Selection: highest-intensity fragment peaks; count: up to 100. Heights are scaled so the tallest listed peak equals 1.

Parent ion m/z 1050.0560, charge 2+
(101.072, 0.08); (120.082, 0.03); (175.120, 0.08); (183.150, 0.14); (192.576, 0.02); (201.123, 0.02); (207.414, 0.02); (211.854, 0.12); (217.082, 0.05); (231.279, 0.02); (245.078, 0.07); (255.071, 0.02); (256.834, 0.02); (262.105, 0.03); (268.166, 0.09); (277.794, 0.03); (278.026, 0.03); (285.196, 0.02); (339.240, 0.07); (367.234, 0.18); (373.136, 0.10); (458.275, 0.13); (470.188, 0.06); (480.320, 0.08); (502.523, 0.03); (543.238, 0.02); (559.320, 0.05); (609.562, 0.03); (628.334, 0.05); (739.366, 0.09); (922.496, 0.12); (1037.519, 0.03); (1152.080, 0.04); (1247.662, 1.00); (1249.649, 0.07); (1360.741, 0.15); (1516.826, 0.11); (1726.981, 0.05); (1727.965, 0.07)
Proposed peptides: no peptide assigned
Precursor neutral mass: 2098.097 Da

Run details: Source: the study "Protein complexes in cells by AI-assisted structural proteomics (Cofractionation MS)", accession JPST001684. Sampled organism(s): Bacillus subtilis subsp. subtilis str. 168. Sample conditions: strain: 168. Proteolysis was carried out with trypsin. Acquisition was done on Q Exactive.